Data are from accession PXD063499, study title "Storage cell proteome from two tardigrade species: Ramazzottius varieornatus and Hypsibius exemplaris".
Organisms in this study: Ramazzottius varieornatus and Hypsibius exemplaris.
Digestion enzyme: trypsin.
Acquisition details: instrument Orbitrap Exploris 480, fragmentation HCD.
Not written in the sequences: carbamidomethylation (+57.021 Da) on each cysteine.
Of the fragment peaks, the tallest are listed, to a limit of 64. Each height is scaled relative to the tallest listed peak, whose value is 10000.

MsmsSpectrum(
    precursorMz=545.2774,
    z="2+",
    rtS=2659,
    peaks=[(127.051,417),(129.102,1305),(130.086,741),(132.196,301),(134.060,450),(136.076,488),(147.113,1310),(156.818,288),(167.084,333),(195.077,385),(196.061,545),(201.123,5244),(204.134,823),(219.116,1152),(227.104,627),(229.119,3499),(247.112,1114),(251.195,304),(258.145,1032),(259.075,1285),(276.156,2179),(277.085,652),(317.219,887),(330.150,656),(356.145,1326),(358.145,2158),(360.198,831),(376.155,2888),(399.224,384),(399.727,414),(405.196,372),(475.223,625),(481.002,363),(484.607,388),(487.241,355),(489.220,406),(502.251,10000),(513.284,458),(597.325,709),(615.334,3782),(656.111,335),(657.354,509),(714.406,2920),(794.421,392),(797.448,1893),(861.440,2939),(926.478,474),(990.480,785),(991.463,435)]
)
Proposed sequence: VEM[+15.9949]VLPEEK
Estimated confidence: near certain
Modified residues: oxidation on M3
Chemical formula: C47H80N10O17S
Intensity explained: 81%
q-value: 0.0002
Protein match: Apple domain-containing protein (RvY_12231-1, A0A1D1VIR9)
Protein positions: 50-58
Order taken from the database: none
Interpreted peaks: {"502.251": "y4", "201.123": "a2", "615.334": "y5", "229.119": "b2", "861.440": "y7", "714.406": "y6", "376.155": "b3", "276.156": "y2", "358.145": "b3-H2O", "356.145": "int PEE", "147.113": "y1", "129.102": "y1-H2O", "259.075": "int EM[+15.9949]-H2O", "219.116": "int M[+15.9949]V-CO", "247.112": "int M[+15.9949]V", "258.145": "y2-H2O", "360.198": "int M[+15.9949]VL", "990.480": "y8", "130.086": "y1-NH3", "597.325": "y5-H2O", "277.085": "int EM[+15.9949]", "227.104": "int PE", "475.223": "b4", "926.478": "y8-CH4SO", "513.284": "precursor-CH4SO^2", "405.196": "y3"}